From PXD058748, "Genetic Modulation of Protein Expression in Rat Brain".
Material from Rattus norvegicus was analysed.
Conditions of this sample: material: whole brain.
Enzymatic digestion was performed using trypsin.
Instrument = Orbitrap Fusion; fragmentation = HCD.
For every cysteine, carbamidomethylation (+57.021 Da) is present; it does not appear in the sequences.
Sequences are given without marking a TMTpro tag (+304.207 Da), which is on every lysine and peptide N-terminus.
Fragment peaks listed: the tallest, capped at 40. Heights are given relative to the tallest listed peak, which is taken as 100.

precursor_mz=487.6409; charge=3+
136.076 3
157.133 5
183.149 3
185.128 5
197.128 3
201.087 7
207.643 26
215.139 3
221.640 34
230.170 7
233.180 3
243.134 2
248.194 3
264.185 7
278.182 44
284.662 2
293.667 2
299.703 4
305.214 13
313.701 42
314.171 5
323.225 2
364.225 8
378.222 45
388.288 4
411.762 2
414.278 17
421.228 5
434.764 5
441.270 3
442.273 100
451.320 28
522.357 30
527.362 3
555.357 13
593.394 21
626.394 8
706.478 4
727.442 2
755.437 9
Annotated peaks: b1 442.273; b4^2 378.222; b2^2 278.182; b3^2 313.701; b1^2 221.640; y2 522.357; y1 451.320; y3 593.394; a1 414.278; tag ion 305.214; b2 555.357; b4 755.437; b3 626.394; int. AE 201.087; b5^2 434.764; int. LA-28 157.133; int. LA 185.128; int. LAE 314.171; y4 706.478; int. EL-28 215.139; a2 527.362; a4 727.442; int. EL 243.134
Suggested sequence: HLAELAAK
Est. probability: 99%
Also possible: n/a
Calculated monoisotopic mass: 1459.9008 Da; Precursor error: +0.1 ppm; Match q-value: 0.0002; Measured neutral mass: 1459.901 Da; Residues whose order the peaks leave open: none